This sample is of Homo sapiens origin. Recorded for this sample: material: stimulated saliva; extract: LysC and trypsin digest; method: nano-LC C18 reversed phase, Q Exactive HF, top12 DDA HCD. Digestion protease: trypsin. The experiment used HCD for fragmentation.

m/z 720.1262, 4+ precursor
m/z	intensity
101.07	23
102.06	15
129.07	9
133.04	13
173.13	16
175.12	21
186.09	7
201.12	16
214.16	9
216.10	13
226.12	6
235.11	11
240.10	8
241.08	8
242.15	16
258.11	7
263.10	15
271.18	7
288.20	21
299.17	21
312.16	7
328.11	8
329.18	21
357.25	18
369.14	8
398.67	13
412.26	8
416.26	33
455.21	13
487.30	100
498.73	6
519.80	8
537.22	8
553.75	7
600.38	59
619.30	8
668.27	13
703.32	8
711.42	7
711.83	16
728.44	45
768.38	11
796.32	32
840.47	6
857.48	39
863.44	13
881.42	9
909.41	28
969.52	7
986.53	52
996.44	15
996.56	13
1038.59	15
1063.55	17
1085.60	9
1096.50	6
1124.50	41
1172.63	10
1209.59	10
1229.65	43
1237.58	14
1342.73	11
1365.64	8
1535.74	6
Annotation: y1 +R at 175.12 | y2 +L at 288.20 | y3 +Q at 416.26 | y4 +A at 487.30 | y5 +L at 600.38 | y6 +Q at 728.44 | y7 +E at 857.48 | y8 +E at 986.53 | y9 +V at 1085.60 | y10 +S at 1172.63 | y11 +G at 1229.65 | y12 +I at 1342.73 | b4 at 537.22 | b5 +M at 668.27 | b6 +Q at 796.32 | b6++ at 398.67 | b7 +L at 909.41 | b7++ at 455.21 | b8 +S at 996.44 | b8++ at 498.73 | b9 +Q at 1124.50 | b10 +I at 1237.58 | b10++ at 619.30 | b11 +Q at 1365.64 | b12++ +G at 711.83 | b13 +L at 1535.74 | b13++ at 768.38 | y2-NH3 at 271.18 | y6-NH3 at 711.42 | y7-NH3 at 840.47 | b9-H2O++ at 553.75 | b12-NH3++ at 703.32 | a7 at 881.42 | a9 at 1096.50 | a10 at 1209.59 | internal-LS-CO at 173.13 | internal-QG at 186.09 | internal-LS at 201.12 | internal-QL-CO at 214.16 | internal-SQ at 216.10 | internal-EQ-H2O at 240.10 | internal-QL at 242.15 | internal-EQ at 258.11 | internal-IQG at 299.17 | internal-QLS at 329.18 | internal-IQGL at 412.26 | Imm-Q at 101.07 | Imm-E at 102.06 | Imm-C(cam) at 133.04
Suggested sequence: GRYC(cam)MQLSQIQGLIGSVEEQLAQLR
Assignment confidence: 99%
Competing matches: none
Monoisotopic mass: 2876.4637 Da; Mass error: +4.2 ppm; Explained intensity: 85%; Taxon: Homo sapiens; Order not shown by the fragments: G1-C4